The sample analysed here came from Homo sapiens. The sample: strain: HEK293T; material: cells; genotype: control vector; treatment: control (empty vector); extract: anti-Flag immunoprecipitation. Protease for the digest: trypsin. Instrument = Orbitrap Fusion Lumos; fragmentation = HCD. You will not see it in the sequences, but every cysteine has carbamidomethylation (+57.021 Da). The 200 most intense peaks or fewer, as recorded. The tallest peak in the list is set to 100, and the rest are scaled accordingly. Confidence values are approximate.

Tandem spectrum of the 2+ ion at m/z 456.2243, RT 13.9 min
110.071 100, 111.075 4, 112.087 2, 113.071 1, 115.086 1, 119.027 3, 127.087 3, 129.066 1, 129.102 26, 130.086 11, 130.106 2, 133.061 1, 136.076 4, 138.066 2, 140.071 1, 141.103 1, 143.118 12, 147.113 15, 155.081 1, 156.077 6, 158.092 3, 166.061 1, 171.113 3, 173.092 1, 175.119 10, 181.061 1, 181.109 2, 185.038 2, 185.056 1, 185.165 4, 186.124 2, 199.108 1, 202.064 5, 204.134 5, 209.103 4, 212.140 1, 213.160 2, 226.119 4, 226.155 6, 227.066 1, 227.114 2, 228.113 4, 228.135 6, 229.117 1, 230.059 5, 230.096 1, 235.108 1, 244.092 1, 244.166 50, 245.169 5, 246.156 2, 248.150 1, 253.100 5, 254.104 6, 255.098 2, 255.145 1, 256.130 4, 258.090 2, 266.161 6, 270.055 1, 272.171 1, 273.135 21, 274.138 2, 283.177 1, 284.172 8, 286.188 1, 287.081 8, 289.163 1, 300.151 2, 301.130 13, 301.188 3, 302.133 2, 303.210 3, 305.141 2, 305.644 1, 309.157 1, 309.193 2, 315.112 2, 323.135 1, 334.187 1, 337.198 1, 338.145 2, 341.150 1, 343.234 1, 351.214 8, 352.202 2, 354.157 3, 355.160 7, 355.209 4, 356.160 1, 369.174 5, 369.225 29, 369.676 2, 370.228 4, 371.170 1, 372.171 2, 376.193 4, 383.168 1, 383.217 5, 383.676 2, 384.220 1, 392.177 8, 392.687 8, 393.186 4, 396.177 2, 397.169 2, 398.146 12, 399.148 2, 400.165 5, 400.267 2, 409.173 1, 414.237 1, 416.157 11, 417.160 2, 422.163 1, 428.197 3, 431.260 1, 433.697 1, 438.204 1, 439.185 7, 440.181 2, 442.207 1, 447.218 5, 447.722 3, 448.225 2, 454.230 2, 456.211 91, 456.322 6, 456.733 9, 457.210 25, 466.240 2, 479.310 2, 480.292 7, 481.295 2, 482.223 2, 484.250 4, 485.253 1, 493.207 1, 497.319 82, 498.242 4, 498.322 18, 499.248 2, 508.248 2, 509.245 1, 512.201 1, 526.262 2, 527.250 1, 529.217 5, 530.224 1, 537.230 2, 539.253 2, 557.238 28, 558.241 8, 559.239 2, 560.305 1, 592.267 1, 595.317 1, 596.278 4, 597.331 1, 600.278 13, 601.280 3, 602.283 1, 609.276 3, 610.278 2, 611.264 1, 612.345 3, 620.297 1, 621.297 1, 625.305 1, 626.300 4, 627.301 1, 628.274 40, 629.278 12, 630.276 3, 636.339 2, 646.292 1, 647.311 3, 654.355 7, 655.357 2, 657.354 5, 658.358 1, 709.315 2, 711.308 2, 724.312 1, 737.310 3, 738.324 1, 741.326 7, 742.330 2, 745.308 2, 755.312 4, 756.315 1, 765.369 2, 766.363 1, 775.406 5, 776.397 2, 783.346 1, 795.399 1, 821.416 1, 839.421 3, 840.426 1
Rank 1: no peptide assigned
Neutral mass: 910.434 Da